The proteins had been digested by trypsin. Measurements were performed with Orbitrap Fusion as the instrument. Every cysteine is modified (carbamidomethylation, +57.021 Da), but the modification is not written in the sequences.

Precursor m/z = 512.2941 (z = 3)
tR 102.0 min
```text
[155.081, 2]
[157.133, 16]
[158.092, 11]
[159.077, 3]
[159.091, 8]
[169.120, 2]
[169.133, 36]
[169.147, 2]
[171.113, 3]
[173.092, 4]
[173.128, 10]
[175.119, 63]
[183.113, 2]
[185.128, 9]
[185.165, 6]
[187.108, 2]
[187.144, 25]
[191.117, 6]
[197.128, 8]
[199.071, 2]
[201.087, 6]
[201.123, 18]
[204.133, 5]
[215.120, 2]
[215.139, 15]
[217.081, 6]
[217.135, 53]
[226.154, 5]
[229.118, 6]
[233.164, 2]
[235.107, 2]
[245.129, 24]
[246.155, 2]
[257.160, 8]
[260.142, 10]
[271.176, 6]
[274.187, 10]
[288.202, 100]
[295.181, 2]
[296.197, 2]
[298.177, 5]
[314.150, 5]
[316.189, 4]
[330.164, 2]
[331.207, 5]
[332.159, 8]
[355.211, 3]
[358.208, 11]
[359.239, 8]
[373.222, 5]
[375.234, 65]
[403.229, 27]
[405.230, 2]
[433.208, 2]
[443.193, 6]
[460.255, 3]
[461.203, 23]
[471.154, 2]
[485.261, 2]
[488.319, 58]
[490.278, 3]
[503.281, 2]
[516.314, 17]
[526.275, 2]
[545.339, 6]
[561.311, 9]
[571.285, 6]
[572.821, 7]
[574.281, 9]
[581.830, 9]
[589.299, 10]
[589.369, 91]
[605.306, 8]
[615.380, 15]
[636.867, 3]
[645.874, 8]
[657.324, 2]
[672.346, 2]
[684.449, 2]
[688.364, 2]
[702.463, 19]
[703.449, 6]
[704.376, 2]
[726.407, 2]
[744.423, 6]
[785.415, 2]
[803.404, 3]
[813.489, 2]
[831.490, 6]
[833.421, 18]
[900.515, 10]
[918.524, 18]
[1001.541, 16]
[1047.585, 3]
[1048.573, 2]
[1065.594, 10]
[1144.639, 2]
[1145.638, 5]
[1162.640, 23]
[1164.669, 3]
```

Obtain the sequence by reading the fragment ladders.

Given a precursor m/z of 512.2941 and a charge of 3+, the neutral mass equals 1533.860 Da.

Beginning at water plus a proton (19.018), read the y ions from the C-terminus:
y1 175.119: +156.101 = R
y2 274.187: +99.068 = V
y3 375.234: +101.047 = T
y4 488.319: +113.085 = L/I
y5 589.369: +101.050 = T
y7 831.490: +242.121 = a mass that would fit E + L/I, or K + N, or N + Q
y8 918.524: +87.034 = S
y9 1065.594: +147.070 = F
y10 1162.640: +97.046 = P
Gap between the last y ion and the whole peptide (MH+): 372.23 = unidentified residues

From a start of one proton (1.007), the b ions read from the N-terminal end:
b2 245.129: +244.122 = a mass that would fit F + P, or L/I + M
b3 373.222: +128.093 = K
b(n) 704.376: +331.154 = unidentified residues
b(n) 833.421: +129.045 = E

From b 833.421, y 589.369 and the neutral mass: 113.09 = L/I

These steps get as far as <gap 244.122>KPFSELTLTVR, leaving the gaps open. L stands for leucine or isoleucine, which have the same mass.

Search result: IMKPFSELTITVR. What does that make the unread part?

- IM: calculated 244.125, observed 244.122
Peptide mass: 1533.859 Da (calculated).

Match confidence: secure, 99%
Ions assigned:
589.37: y5+
375.23: y3+
175.12: y1+
488.32: y4+
217.14: a2+
187.14: internal-LT-CO
245.13: b2+
461.20: internal-PFSE
1162.64: y10+
201.12: internal-TV
918.52: y8+
833.42: b7+
215.14: internal-LT
158.09: y1-NH3+
358.21: y3-NH3+
173.13: internal-TV-CO
1065.59: y9+
260.14: internal-MK
274.19: y2+
900.52: y8-H2O+
581.83: y10++
645.87: y11++
332.16: internal-PFS
257.16: y2-NH3+
197.13: internal-LT-H2O
572.82: y10-H2O++
831.49: y7+
217.08: internal-SE
373.22: b3+
1145.64: y10-NH3+
314.15: internal-PFS-H2O
226.15: internal-KP
298.18: internal-TIT-H2O
316.19: internal-TIT
460.26: internal-KPFS
1047.59: y9-H2O+
355.21: b3-H2O+
636.87: y11-H2O++
295.18: y5++
704.38: b6+
183.11: internal-TV-H2O
330.16: internal-SEL
813.49: y7-H2O+
1144.64: y10-H2O+
235.11: internal-FS
684.45: y6-H2O+
1048.57: y9-NH3+
199.07: internal-SE-H2O